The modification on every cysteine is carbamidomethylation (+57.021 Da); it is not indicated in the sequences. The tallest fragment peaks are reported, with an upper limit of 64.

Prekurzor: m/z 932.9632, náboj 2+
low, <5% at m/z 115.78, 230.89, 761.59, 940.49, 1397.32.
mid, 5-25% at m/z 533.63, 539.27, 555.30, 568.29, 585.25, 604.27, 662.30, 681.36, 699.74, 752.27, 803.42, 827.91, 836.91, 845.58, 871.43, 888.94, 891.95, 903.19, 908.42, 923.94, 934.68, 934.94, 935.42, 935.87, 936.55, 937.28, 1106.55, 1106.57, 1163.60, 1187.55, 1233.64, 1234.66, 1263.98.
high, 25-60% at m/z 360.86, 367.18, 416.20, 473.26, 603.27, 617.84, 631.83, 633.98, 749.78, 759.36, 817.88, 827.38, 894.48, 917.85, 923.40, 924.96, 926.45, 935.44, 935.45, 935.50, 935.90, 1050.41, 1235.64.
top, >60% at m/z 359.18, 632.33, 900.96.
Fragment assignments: 359.18: y3, 603.27: y5, 759.36: y7, 568.29: b5, 681.36: b6, 894.48: b8, 1106.57: b10, 1163.60: b11, 631.83: b12++, 539.27: y5-CH4SO, 585.25: y5-H2O, 1233.64: y12-CH4SO, 817.88: y15-H2O++, 900.96: precursor-CH4SO++, 632.33: b12++ M+1
Top candidate: VLMSHLGRPDGVPM[+15.9949]PDK
Confidence: 0.25
Lower-ranked matches: none
Measured neutral mass: 1863.912 Da

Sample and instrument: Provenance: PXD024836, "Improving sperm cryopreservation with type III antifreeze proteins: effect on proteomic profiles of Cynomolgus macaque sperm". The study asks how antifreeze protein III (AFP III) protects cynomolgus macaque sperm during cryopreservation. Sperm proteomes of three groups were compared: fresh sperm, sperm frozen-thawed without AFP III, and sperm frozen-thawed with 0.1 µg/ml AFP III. Conditions of this sample: organism: Macaca fascicularis; material: sperm. Protease: trypsin. Which instrument? timsTOF Pro.